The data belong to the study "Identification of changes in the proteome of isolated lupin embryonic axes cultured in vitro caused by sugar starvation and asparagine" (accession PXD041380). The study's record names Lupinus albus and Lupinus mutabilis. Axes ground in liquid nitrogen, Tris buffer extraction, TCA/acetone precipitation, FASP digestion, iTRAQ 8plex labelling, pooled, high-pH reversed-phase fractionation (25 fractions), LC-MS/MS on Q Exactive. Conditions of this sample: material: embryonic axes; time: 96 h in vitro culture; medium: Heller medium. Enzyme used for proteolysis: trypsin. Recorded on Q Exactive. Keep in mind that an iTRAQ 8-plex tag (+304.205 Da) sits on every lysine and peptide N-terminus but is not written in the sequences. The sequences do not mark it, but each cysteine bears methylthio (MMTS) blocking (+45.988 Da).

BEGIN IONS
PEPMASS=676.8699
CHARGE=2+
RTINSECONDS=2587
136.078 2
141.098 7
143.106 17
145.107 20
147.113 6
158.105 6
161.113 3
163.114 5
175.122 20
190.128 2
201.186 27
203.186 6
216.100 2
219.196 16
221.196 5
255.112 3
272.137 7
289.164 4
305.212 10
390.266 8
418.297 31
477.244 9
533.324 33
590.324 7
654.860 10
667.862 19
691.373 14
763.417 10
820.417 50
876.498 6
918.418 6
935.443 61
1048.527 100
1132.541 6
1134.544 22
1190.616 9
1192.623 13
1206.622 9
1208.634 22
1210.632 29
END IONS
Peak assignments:
ion	m/z
y1+ +R	175.122
y2+ +N	289.164
y4+ +ST	477.244
y5+ +L	590.324
y6+ +T	691.373
y7+ +E	820.417
y8+ +D	935.443
b1+ +I	418.297
b2+ +D	533.324
b4+ +ET	763.417
b5+ +L	876.498
y2-NH3+	272.137
y8-NH3+	918.418
p-H2O++	667.862
internal TN	216.100
cleaved tag	305.212
Proposed peptide: IDETLSTNR
Confidence: 99%
Could also be: nothing close
Modifications: only the fixed ones; Chemical formula: C49[13C]7H97N16[15N]O21; Precursor error: +0.2 ppm; Intensity explained: 45%; Bonds covered: 7 of 8; Precursor neutral mass: 1351.725 Da